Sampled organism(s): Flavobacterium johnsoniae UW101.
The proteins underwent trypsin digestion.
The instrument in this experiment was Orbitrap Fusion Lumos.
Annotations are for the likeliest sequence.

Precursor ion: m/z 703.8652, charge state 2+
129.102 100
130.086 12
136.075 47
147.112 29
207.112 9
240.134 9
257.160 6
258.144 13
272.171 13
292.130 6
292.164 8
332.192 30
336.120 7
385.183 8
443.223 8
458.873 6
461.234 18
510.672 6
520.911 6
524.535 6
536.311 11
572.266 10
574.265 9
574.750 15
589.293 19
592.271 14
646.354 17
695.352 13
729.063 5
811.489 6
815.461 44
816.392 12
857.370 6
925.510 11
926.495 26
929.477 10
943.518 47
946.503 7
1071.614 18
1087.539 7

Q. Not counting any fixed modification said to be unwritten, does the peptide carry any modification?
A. Yes. Modification list: deamidation on N1.

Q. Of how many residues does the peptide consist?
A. The peptide is 12 residues long.

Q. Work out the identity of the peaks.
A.
147.112 y(1) +K
332.192 y(3) +GQ
461.234 y(4) +E
589.293 y(5) +Q
815.461 y(7) +LL
943.518 y(8) +Q
1071.614 y(9) +K
536.311 y(9)²⁺
646.354 y(11)²⁺ +GY
336.120 b(3) +N[+0.9840]GY
592.271 b(5) +KQ
946.503 b(8) +LLQ
129.102 y(1)-H2O
130.086 y(1)-NH3
257.160 y(2)-H2O
258.144 y(2)-NH3
443.223 y(4)-H2O
572.266 y(5)-NH3
925.510 y(8)-H2O
926.495 y(8)-NH3
574.265 b(5)-H2O
929.477 b(8)-NH3
695.352 parent-NH3²⁺
292.164 int(YK)
136.075 imm. Y

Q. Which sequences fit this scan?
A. N[+0.9840]GYKQLLQEGQK
Estimated confidence: firm, 99%